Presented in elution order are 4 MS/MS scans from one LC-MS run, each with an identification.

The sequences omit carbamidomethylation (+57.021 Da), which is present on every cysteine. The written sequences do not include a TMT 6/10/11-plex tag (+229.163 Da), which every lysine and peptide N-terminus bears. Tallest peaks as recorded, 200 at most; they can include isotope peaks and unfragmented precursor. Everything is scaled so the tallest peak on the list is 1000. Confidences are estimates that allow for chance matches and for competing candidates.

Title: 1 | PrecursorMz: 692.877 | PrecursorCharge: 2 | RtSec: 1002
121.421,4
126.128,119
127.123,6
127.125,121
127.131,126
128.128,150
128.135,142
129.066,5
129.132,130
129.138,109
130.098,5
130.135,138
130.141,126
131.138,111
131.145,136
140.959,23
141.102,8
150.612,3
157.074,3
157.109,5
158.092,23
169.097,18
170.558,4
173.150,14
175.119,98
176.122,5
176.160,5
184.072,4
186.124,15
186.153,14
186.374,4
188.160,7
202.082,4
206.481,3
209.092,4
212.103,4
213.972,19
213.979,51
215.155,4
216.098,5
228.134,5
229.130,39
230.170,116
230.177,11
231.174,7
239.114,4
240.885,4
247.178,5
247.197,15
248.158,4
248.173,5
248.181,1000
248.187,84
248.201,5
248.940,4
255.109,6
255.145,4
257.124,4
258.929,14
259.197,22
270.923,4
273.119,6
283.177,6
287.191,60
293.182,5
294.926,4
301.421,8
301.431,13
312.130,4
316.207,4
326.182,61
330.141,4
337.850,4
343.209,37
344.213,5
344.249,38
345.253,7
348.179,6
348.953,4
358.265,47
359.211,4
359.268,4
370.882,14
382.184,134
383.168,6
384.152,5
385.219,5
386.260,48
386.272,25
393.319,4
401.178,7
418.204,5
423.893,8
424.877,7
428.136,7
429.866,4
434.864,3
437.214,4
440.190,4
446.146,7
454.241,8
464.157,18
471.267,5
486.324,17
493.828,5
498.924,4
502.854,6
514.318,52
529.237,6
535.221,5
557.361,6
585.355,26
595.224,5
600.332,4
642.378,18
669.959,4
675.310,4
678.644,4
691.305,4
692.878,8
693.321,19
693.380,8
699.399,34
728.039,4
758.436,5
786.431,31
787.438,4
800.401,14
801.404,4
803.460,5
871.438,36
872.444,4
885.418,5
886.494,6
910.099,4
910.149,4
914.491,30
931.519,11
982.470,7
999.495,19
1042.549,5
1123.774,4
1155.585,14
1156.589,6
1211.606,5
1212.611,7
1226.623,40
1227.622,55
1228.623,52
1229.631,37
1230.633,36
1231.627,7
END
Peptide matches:
1. GVQAGGSQQPAR | confident
Molecular formula: C54[13C]4H98N19[15N]O19
Calculated mass: 1383.7422 Da
Fragment annotation:
reporter: 128.128
reporter: 128.135
reporter: 130.135
reporter: 131.145
reporter: 129.132
reporter: 130.141
reporter: 127.131
reporter: 127.125
reporter: 126.128
tag ion: 230.170
reporter: 131.138
reporter: 129.138
y1: 175.119
y3-NH3: 326.182
b1: 287.191
b3: 514.318
b2: 386.260
a2: 358.265
y2-NH3: 229.130
y3: 343.209
y9: 871.438
b6: 699.399
b7: 786.431
b8: 914.491
b4: 585.355
y1-NH3: 158.092
a1: 259.197
y10: 999.495
b5: 642.378
a3: 486.324
y8: 800.401
p++: 692.878
p++ isotope: 693.380
y4-NH3: 454.241
internal GSQQ: 401.178
tag ion isotope: 231.174
y10-NH3: 982.470
a4: 557.361
internal GSQ-H2O: 255.109
a8: 886.494
reporter: 127.123
internal GSQ: 273.119
y4: 471.267
y1 isotope: 176.122
b9: 1042.549
y3 isotope: 344.213
y1-H2O: 157.109
a7: 758.436
internal GGS: 202.082
internal QAG: 257.124
y8 isotope: 801.404
internal GGS-H2O: 184.072
y9 isotope: 872.444
internal GGSQ: 330.141
b7 isotope: 787.438
a2 isotope: 359.268

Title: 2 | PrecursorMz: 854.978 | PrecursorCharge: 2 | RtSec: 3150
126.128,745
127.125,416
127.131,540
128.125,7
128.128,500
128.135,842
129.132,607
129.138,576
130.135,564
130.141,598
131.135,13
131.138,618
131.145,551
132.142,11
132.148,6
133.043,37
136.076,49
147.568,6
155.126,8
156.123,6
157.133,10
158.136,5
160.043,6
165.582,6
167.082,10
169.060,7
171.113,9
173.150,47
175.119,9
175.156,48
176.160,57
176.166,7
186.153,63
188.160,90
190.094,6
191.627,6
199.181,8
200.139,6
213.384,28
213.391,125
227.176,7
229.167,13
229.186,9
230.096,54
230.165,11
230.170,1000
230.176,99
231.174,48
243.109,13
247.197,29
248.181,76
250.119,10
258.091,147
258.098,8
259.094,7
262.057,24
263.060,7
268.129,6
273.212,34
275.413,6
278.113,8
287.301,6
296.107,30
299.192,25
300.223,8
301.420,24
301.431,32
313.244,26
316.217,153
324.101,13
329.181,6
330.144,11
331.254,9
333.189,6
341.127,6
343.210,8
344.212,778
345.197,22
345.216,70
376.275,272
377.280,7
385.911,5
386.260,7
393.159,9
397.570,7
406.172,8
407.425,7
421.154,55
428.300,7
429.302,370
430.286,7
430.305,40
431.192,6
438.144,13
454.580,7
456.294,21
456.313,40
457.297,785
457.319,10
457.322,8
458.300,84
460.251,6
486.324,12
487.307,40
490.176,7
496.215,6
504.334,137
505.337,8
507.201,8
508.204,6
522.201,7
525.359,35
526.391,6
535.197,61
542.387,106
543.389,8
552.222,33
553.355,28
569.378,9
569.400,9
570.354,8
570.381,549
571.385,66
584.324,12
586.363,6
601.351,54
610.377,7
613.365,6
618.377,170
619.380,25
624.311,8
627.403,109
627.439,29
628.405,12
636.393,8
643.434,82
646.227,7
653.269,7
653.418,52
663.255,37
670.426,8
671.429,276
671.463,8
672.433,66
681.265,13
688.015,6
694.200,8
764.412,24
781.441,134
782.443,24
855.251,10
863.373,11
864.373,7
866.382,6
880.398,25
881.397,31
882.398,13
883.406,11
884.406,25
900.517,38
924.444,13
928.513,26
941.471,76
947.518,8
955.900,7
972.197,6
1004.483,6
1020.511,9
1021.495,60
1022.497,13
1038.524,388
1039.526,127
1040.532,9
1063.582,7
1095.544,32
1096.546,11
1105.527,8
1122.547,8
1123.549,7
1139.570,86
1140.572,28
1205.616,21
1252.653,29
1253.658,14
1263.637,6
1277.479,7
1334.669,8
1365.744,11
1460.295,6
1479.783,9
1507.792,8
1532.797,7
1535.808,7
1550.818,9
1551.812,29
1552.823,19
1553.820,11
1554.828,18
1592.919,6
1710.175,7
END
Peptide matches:
1. NLLTPCYNQK | confident
Molecular formula: C70[13C]8H127N17[15N]2O21S
Calculated mass: 1707.9384 Da
Fragment annotation:
tag ion: 230.170
reporter: 128.135
b2: 457.297
b1: 344.212
reporter: 126.128
reporter: 131.138
reporter: 129.132
reporter: 130.141
reporter: 129.138
reporter: 130.135
reporter: 131.145
b3: 570.381
reporter: 127.131
reporter: 128.128
reporter: 127.125
y6: 1038.524
a2: 429.302
b4: 671.429
y1: 376.275
y3: 618.377
a1: 316.217
internal PC: 258.091
y2: 504.334
y4: 781.441
y6 isotope: 1039.526
a3: 542.387
y7: 1139.570
b2 isotope: 458.300
a4: 643.434
y5: 941.471
b1 isotope: 345.216
b3 isotope: 571.385
b4 isotope: 672.433
internal PCYN: 535.197
y6-NH3: 1021.495
internal PCY: 421.154
y3-NH3: 601.351
internal PC-CO: 230.096
b4-H2O: 653.418
Y immonium: 136.076
tag ion isotope: 231.174
y2-NH3: 487.307
a2 isotope: 430.305
a6: 900.517
internal PCYNQ: 663.255
C(cam) immonium: 133.043
internal CY-CO: 296.107
y8: 1252.653
y7 isotope: 1140.572
b3-NH3: 553.355
b6: 928.513
y3 isotope: 619.380
y4 isotope: 782.443
y4-NH3: 764.412
b8: 1205.616
y8 isotope: 1253.658
y5-NH3: 924.444
y6-NH3 isotope: 1022.497
internal CYN: 438.144
internal NQ: 243.109
reporter: 131.135
internal CY: 324.101
y2-H2O: 486.324
y9: 1365.744
reporter isotope: 132.142
internal YN-CO: 250.119
y6 2nd isotope: 1040.532
internal YN: 278.113
internal LL-CO: 199.181
a3 isotope: 543.389
y7-NH3: 1122.547
internal YNQ: 406.172
y2 isotope: 505.337
internal TPCY: 522.201
y7-NH3 isotope: 1123.549
reporter: 128.125
internal PC isotope: 259.094
y1 isotope: 377.280
internal LL: 227.176
reporter isotope: 132.148

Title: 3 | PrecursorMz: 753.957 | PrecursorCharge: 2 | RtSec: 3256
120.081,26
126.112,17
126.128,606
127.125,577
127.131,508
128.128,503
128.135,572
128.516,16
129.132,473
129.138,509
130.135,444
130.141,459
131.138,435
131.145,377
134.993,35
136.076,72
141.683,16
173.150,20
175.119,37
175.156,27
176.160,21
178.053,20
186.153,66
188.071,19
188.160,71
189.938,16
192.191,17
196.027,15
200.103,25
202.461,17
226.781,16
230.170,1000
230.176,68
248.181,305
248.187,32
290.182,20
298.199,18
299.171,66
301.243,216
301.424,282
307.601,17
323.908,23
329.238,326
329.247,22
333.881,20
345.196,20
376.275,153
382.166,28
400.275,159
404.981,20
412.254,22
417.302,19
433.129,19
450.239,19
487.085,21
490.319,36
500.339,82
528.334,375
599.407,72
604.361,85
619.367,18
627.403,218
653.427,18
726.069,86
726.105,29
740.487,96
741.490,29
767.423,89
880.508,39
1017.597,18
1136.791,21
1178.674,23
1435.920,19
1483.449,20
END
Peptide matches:
1. VAQVLYNNK | confident
Molecular formula: C63[13C]8H117N15[15N]2O18
Calculated mass: 1505.8972 Da
Fragment annotation:
tag ion: 230.170
reporter: 126.128
reporter: 127.125
reporter: 128.135
reporter: 129.138
reporter: 127.131
reporter: 128.128
reporter: 129.132
reporter: 130.141
reporter: 130.135
reporter: 131.138
reporter: 131.145
b3: 528.334
b1: 329.238
b4: 627.403
a1: 301.243
b2: 400.275
y1: 376.275
b5: 740.487
y4: 767.423
y3: 604.361
a3: 500.339
a4: 599.407
Y immonium: 136.076
internal AQV: 299.171
y5: 880.508
y2: 490.319
b5 isotope: 741.490
internal AQ: 200.103
y8: 1178.674
internal AQVL: 412.254
b7: 1017.597

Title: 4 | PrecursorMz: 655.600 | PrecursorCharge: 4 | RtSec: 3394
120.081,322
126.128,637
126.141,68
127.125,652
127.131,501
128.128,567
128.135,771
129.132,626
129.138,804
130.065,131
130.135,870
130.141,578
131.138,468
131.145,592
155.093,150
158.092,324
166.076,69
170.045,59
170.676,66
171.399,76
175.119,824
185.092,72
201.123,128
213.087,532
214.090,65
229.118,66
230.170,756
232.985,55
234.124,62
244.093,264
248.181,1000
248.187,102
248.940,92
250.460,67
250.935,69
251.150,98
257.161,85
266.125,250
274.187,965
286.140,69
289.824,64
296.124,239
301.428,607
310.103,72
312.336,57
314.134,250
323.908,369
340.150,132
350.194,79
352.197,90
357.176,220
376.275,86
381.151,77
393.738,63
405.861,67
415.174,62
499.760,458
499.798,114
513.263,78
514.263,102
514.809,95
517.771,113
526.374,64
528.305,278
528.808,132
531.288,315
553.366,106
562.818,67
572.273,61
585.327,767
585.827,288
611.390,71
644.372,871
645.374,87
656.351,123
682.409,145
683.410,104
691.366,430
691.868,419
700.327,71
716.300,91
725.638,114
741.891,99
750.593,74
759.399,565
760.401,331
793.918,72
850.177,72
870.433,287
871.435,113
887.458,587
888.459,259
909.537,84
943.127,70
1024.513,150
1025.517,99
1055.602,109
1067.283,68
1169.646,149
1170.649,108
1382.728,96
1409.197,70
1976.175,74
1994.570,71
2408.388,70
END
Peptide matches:
1. ARLELNENPDTLHQDIQEVR | confident
Molecular formula: C108[13C]4H184N33[15N]O38
Calculated mass: 2618.3615 Da
Fragment annotation:
y2: 274.187
y5: 644.372
reporter: 130.135
y1: 175.119
reporter: 129.138
reporter: 128.135
b8++: 585.327
tag ion: 230.170
reporter: 127.125
reporter: 126.128
reporter: 129.132
reporter: 131.145
y7: 887.458
reporter: 130.141
reporter: 128.128
y6: 759.399
internal PD: 213.087
reporter: 127.131
reporter: 131.138
b10++: 691.366
b10++ isotope: 691.868
y6 isotope: 760.401
y1-NH3: 158.092
y4: 531.288
b8++ isotope: 585.827
y7-NH3: 870.433
b7++: 528.305
internal NE: 244.093
y7 isotope: 888.459
internal HQ: 266.125
internal PDT: 314.134
internal PDT-H2O: 296.124
internal ELN: 357.176
y8: 1024.513
b8: 1169.646
b4-NH3: 682.409
b7++ isotope: 528.808
internal DI-CO: 201.123
y7-NH3 isotope: 871.435
b7: 1055.602
b8 isotope: 1170.649
b3-NH3: 553.366
b4-NH3 isotope: 683.410
y4-NH3: 514.263
y8 isotope: 1025.517
b11++: 741.891
internal LH: 251.150
internal TLH: 352.197
y5 isotope: 645.374
y2-NH3: 257.161
b6-NH3: 909.537
internal HQD: 381.151
internal PD-CO: 185.092
internal DI: 229.118
internal PD isotope: 214.090

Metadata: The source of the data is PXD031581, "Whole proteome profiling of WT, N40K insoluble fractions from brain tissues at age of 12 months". The analysed material came from Mus musculus. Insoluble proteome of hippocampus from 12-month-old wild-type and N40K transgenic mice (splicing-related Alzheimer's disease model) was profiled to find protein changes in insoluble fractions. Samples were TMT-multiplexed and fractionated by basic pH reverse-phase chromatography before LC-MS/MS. Recorded for this sample: run type: fraction series; material: hippocampus; time: 12 months of age; extract: RIPA-insoluble fraction (8 M urea, 2% SDS); tmt mix: wild type and N40K transgenic; fraction: 28. The enzyme used for digestion was trypsin. Spectra from Q Exactive HF, fragmentation method HCD.